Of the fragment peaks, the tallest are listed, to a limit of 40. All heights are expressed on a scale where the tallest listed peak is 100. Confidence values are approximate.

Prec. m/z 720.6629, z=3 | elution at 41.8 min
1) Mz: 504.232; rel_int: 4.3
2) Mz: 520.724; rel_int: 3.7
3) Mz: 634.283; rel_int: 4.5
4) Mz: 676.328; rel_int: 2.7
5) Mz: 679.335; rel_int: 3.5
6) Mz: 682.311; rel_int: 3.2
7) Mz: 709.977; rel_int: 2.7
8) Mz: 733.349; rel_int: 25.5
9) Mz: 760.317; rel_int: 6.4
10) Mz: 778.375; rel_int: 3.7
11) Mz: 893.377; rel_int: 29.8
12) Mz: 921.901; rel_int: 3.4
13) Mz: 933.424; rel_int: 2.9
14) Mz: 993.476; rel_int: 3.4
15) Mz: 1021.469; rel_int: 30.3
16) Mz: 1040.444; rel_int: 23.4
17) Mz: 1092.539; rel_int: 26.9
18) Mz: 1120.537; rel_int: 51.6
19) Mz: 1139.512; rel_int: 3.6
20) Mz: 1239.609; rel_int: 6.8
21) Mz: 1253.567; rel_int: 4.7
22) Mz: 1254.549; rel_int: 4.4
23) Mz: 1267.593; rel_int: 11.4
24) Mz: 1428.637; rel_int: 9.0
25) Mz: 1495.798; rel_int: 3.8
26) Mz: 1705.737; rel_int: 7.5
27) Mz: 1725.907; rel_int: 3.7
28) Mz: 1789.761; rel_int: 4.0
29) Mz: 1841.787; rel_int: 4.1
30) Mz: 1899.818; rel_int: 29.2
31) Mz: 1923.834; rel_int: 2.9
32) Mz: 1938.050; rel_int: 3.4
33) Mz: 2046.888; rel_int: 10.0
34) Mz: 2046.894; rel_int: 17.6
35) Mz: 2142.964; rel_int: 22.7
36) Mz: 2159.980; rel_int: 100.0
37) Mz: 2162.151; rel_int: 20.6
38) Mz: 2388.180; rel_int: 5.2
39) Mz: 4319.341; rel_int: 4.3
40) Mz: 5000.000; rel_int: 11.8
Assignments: parent 2159.980 | b9 1120.537 | b8 1021.469 | y8 893.377 | y16 1899.818 | a9 1092.539 | y7 733.349 | y9 1040.444 | b10 1267.593 | y17 2046.888 | y14 1705.737 | a10 1239.609 | y11 1253.567 | b15 1841.787 | y9^2 520.724 | b6 778.375 | y10 1139.512 | y15^2 921.901 | y6 676.328
Best match: IFGHWHENVFC(+57.02)GNDQTAK (99%)
PTMs: carbamidomethylation on C11
Molecular formula: C96H134N28O28S
Theoretical neutral mass: 2158.9643 Da
Observed mass: 2158.967 Da
Order not shown by the fragments: W5-H6, N13-Q15, T16-K18

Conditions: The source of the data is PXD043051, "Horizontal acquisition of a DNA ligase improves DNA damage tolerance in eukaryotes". Origin (species): Adineta vaga. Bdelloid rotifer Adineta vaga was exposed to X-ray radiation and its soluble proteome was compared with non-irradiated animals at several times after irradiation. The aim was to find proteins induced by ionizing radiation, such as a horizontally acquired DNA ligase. Sample conditions: material: whole animal soluble protein extract. The protease used was trypsin. Mass spectrometer used: timsTOF Pro.